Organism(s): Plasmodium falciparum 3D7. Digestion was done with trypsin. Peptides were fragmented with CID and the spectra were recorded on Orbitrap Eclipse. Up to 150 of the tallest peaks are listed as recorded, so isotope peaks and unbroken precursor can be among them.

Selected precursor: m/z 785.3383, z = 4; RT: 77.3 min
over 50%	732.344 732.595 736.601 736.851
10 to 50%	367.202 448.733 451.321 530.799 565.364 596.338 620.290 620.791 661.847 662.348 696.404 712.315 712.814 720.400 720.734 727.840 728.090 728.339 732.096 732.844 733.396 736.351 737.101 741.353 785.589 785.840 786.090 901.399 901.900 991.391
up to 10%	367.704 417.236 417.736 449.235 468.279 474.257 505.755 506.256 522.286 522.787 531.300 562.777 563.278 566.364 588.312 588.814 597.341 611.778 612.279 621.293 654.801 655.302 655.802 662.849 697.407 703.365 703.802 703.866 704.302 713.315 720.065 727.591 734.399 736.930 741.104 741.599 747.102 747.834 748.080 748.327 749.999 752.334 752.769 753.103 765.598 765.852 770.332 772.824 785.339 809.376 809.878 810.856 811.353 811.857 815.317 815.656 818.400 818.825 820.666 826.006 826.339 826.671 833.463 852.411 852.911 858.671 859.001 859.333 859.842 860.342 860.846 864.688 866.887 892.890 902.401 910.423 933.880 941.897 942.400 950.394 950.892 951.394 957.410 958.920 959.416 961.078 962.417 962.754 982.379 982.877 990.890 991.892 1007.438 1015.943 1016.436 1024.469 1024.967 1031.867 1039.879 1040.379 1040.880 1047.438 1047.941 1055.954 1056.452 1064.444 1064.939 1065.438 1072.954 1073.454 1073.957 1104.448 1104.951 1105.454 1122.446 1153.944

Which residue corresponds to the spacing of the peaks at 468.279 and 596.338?
That is a gap of 128.059, so it matches glutamine (Q) (residue mass 128.059).

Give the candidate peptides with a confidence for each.
(tmtpro)-YQHYNNDS(ph)DNT(ph)FDLNHMNK(tmtpro)
Posterior probability: 99%
Not ruled out: nothing close

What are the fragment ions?
b(3) 2+ at 367.202, b(3) 2+ isotope at 367.704, y(4) 2+ at 417.236, y(4) 2+ isotope at 417.736, b(4) 2+ at 448.733, b(4) 2+ isotope at 449.235, y(1) at 451.321, b(1) at 468.279, y(5) 2+ at 474.257, b(5) 2+ at 505.755, b(5) 2+ isotope at 506.256, y(6)-NH3 2+ at 522.286, y(6)-NH3 2+ isotope at 522.787, y(6) 2+ at 530.799, y(6) 2+ isotope at 531.300, b(6) 2+ at 562.777, b(6) 2+ isotope at 563.278, y(2) at 565.364, y(2) isotope at 566.364, y(7) 2+ at 588.312, y(7) 2+ isotope at 588.814, b(2) at 596.338, b(2) isotope at 597.341, b(7)-NH3 2+ at 611.778, b(7)-NH3 2+ isotope at 612.279, b(7) 2+ at 620.290, b(7) 2+ isotope at 620.791, b(7) 2+ 2nd isotope at 621.293, b(8)-H3PO4 2+ at 654.801, b(8)-H3PO4 2+ isotope at 655.302, b(8)-H3PO4 2+ 2nd isotope at 655.802, y(8) 2+ at 661.847, y(8) 2+ isotope at 662.348, y(8) 2+ 2nd isotope at 662.849, y(3) at 696.404, y(3) isotope at 697.407, y(9)-H3PO4 2+ at 703.365, y(9)-H3PO4 2+ isotope at 703.866, b(9)-H3PO4 2+ at 712.315, b(9)-H3PO4 2+ isotope at 712.814, b(9)-H3PO4 2+ 2nd isotope at 713.315, b(3) at 733.396, b(3) isotope at 734.399, precursor 4+ at 785.339, precursor 4+ isotope at 785.589, precursor 4+ 2nd isotope at 785.840, precursor 4+ 3rd isotope at 786.090, y(10) 2+ at 809.376, y(10) 2+ isotope at 809.878, y(4) at 833.463, b(17) 3+ at 858.671, b(17) 3+ isotope at 859.001, b(17) 3+ 2nd isotope at 859.333, b(11)-H3PO4 2+ at 859.842, b(11)-H3PO4 2+ isotope at 860.342, b(11)-H3PO4 2+ 2nd isotope at 860.846, y(11) 2+ at 866.887, y(12)-H3PO4 2+ at 901.399, y(12)-H3PO4 2+ isotope at 901.900, y(12)-H3PO4 2+ 2nd isotope at 902.401, y(12) 2+ at 950.394, y(12) 2+ isotope at 950.892, y(12) 2+ 2nd isotope at 951.394, y(13)-H3PO4 2+ at 958.920, y(13)-H3PO4 2+ isotope at 959.416, b(13)-H3PO4 2+ at 990.890, b(13)-H3PO4 2+ isotope at 991.391, b(13)-H3PO4 2+ 2nd isotope at 991.892, y(14)-H3PO4 2+ at 1015.943, y(14)-H3PO4 2+ isotope at 1016.436, b(13) 2+ at 1039.879, b(13) 2+ isotope at 1040.379, b(13) 2+ 2nd isotope at 1040.880, b(14)-H3PO4 2+ at 1047.438, b(14)-H3PO4 2+ isotope at 1047.941, y(15)-H3PO4 2+ at 1072.954, y(15)-H3PO4 2+ isotope at 1073.454, y(15)-H3PO4 2+ 2nd isotope at 1073.957, b(15)-H3PO4 2+ at 1104.448, b(15)-H3PO4 2+ isotope at 1104.951, b(15)-H3PO4 2+ 2nd isotope at 1105.454

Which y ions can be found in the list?
y1, y2, y3, y4, y5, y6, y7, y8, y10, y11 and y12.